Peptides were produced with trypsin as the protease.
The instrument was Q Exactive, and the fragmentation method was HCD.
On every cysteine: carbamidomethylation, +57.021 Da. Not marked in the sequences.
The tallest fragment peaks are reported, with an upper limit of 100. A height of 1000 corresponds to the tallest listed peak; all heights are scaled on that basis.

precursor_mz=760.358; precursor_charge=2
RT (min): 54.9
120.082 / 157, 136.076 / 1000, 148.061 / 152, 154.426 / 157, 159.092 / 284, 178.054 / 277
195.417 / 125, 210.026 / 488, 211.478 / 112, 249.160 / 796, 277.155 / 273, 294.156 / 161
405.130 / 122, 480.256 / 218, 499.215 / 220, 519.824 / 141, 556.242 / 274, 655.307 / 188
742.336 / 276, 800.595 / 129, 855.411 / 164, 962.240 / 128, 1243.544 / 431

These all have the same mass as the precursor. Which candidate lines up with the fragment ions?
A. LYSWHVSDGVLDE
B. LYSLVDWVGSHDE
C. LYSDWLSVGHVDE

It is C, LYSDWLSVGHVDE. Per candidate, the matched b and y ions number 3 for A, 3 for B and 8 for C.

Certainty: 0.99
Peak identities: 148.061 = y1 +E | 499.215 = y4 +HVD | 556.242 = y5 +G | 655.307 = y6 +V | 742.336 = y7 +S | 855.411 = y8 +L | 1243.544 = y11 +SDW | 277.155 = b2 +LY | 249.160 = a2 | 294.156 = internal-VGH | 136.076 = imm(Y) | 159.092 = imm(W)